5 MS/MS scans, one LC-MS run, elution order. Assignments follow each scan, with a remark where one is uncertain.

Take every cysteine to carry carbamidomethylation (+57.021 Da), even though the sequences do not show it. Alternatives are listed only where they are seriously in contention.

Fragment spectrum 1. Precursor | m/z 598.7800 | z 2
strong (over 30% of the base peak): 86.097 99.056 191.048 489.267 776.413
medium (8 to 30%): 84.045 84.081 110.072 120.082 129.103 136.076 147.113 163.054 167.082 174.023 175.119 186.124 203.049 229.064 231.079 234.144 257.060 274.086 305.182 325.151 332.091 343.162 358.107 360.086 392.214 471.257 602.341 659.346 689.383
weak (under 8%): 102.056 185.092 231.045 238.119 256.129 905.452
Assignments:
147.113: y(1)
234.144: y(2)
305.182: y(3)
392.214: y(4)
489.267: y(5)
689.383: y(7)
776.413: y(8)
905.452: y(9)
191.048: b(1)
129.103: y(1)-H2O
471.257: y(5)-H2O
274.086: b(2)-H2O
163.054: a(1)
167.082: internal PS-H2O
185.092: internal PS
238.119: internal PSA-H2O
256.129: internal PSA
343.162: internal PSAS
84.045: imm(E-H2O)
84.081: imm(K-NH3)
86.097: imm(L/I)
102.056: imm(E)
Putative peptide: [Carbamyl]-M[Oxidation]TESSLPSASK
Conf.: 99%
Modified residues: carbamylation on the N-terminus and oxidation on M1; Calculated mass: 1195.5391 Da; Precursor mass error: +5.3 ppm; Bonds covered: 9 of 10; Protein's organism: Homo sapiens; Observed mass: 1195.545 Da; Order taken from the database: S5-L6

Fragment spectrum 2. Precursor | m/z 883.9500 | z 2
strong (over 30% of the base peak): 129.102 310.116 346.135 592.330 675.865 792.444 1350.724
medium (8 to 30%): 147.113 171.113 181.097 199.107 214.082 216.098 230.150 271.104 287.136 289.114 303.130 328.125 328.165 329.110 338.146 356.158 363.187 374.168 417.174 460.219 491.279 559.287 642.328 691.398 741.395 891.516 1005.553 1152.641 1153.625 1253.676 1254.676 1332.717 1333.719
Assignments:
147.113: y(1)
363.187: y(3)
491.279: y(4)
592.330: y(5)
691.398: y(6)
792.444: y(7)
891.516: y(8)
1005.553: y(9)
1253.676: y(11)
1350.724: y(12)
675.865: y(12)++
289.114: b(3)
346.135: b(4)
417.174: b(5)
129.102: y(1)-H2O
1332.717: y(12)-H2O
214.082: b(2)-H2O
271.104: b(3)-H2O
328.125: b(4)-H2O
171.113: internal PT-CO
181.097: internal PT-H2O
199.107: internal PT
216.098: internal TGG
230.150: internal TK
287.136: internal TGGA
460.219: internal PTFN
559.287: internal PTFNV
1254.676: y(11) M+1
1333.719: y(12)-H2O M+1
Putative peptide: [Carbamyl]-STGGAPTFNVTVTKTDK
Conf.: 99%
Modified residues: carbamylation on the N-terminus; Calculated mass: 1765.8846 Da; Precursor mass error: +0.5 ppm; Bonds covered: 12 of 16; Protein's organism: Homo sapiens; Observed mass: 1765.885 Da; Order taken from the database: S1-G3, T7-F8, T15-D16

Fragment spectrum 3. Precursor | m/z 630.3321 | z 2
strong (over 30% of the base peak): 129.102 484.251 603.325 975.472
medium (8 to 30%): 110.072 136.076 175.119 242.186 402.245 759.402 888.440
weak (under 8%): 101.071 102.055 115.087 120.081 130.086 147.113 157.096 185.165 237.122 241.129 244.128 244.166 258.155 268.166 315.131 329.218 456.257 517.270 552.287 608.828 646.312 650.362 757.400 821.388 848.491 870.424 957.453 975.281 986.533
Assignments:
175.119: y(1)
402.245: y(3)
517.270: y(4)
646.312: y(5)
759.402: y(6)
888.440: y(7)
975.472: y(8)
552.287: y(9)++
157.096: b(1)
870.424: y(7)-H2O
957.453: y(8)-H2O
268.166: b(2)-NH3
129.102: a(1)
102.055: imm(E)
Putative peptide: [Carbamyl]-LKSELEDNIR
Conf.: 99%
Modified residues: carbamylation on the N-terminus; Calculated mass: 1258.6517 Da; Precursor mass error: -1.7 ppm; Bonds covered: 8 of 9; Protein's organism: Homo sapiens; Observed mass: 1258.650 Da; Order taken from the database: N8-I9

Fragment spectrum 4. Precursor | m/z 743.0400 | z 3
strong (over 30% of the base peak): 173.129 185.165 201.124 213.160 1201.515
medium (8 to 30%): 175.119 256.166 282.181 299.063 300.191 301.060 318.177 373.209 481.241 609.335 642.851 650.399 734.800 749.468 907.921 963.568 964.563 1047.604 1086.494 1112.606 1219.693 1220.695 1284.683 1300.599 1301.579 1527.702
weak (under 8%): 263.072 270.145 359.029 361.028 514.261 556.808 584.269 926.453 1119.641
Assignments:
318.177: y(3)
481.241: y(4)
609.335: y(5)
926.453: y(8)
1086.494: y(9)
1201.515: y(10)
1527.702: y(13)
213.160: b(2)
300.191: b(3)
282.181: b(3)-H2O
185.165: a(2)
173.129: internal SL-CO
201.124: internal SL
Putative peptide: LVSLSAQNLVDCSTEKYGNK at M+1
Conf.: 80%
Alternative assignments: LVSLSAQ[Deamidated]NLVDCSTEKYGNK (5%); other (15%)
Protein's organism: Homo sapiens; Observed mass: 2226.098 Da (M+1 peak)

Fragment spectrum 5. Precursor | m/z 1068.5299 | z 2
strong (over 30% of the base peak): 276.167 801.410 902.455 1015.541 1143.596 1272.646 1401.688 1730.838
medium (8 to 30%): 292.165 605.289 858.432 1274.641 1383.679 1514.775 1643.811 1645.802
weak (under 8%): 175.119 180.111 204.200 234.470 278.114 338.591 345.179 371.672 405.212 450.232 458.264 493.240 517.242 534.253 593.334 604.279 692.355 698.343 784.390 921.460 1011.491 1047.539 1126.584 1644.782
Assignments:
175.119: y(1)
276.167: y(2)
405.212: y(3)
534.253: y(4)
605.289: y(5)
801.410: y(7)
902.455: y(8)
1015.541: y(9)
1143.596: y(10)
1272.646: y(11)
1401.688: y(12)
1514.775: y(13)
1643.811: y(14)
1730.838: y(15)
278.114: b(2)
493.240: b(4)
784.390: y(7)-NH3
1126.584: y(10)-NH3
1383.679: y(12)-H2O
921.460: y(16)-NH3++
604.279: b(5)-H2O
292.165: internal YK
345.179: internal KSE
458.264: internal KSEL
Putative peptide: [Carbamyl]-AYKSELEEQLTPVAEETR
Conf.: 99%
Modified residues: carbamylation on the N-terminus; Calculated mass: 2135.0382 Da; Precursor mass error: +3.3 ppm; Bonds covered: 15 of 17; Protein's organism: Homo sapiens; Observed mass: 2135.045 Da; Order taken from the database: A1-Y2, P12-V13

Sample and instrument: The sample material stems from Homo sapiens. The protease used was trypsin. Fragmentation = HCD.